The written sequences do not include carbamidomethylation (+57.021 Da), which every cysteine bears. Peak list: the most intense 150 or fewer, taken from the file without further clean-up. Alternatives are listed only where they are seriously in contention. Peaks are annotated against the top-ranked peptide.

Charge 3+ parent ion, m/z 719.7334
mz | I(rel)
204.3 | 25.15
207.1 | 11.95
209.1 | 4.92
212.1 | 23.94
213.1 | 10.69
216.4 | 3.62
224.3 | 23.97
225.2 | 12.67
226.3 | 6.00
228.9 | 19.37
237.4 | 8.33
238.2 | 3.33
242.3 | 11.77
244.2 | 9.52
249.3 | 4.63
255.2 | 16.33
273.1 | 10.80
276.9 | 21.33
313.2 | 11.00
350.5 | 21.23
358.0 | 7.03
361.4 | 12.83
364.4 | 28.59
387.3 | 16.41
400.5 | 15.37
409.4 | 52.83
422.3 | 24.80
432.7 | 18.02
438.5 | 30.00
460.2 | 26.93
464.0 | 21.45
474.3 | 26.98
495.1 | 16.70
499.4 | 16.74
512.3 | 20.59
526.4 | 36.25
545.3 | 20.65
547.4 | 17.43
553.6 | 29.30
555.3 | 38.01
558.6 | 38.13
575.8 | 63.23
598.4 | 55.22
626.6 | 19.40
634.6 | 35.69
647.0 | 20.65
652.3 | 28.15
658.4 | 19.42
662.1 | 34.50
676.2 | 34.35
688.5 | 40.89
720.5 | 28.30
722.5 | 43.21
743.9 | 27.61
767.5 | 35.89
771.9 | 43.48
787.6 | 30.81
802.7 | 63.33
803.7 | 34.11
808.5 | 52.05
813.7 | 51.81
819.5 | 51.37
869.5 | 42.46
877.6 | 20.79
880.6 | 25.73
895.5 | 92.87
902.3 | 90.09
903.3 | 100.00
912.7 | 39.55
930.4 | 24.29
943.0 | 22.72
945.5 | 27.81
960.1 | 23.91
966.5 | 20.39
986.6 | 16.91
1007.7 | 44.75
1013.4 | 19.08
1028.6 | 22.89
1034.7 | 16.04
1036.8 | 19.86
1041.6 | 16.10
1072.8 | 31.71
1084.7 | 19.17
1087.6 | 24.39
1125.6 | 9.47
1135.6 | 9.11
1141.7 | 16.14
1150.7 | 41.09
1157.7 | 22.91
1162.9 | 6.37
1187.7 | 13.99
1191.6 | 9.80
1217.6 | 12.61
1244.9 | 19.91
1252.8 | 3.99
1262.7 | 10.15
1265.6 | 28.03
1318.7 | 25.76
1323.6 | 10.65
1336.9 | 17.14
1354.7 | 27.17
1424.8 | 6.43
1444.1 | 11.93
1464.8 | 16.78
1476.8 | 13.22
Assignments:
m/z 361.4: y3
m/z 547.4: y5
m/z 634.6: y6
m/z 808.5: y8
m/z 895.5: y9
m/z 1150.7: y12
m/z 575.8: y12++
m/z 1464.8: y15
m/z 902.3: y18++
m/z 1007.7: b9
m/z 662.1: b20+++
m/z 209.1: b2-H2O
m/z 1244.9: b12-H2O
m/z 966.5: y10 or y19++
m/z 1262.7: y13-NH3 or b12
Assignment: LIKPQLKGEPSASSSSSVSVR, probability 99%
Monoisotopic mass: 2156.1801 Da
Mass error: -0.8 ppm
Share of listed intensity explained: 21%
Bonds covered: 9 of 20
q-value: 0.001
Species: Gallus gallus
Neutral mass: 2156.178 Da

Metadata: The biological source of the sample is Gallus gallus. The study uses SILAC-based quantitative proteomics to characterise the protein composition of the mitotic chromosome scaffold in chicken cells. Heavy-labelled (Arg10/Lys8) and light samples are mixed and measured together, so each run holds several conditions. SILAC labelling (Arg10, Lys8), chromosome scaffold isolation; LC-MS/MS on LTQ Orbitrap Velos with CID and ion trap MS2. Digestion enzyme: trypsin. The mass spectrometer used for acquisition was LTQ Orbitrap Velos. Fragment m/z values are accurate only to about 0.5.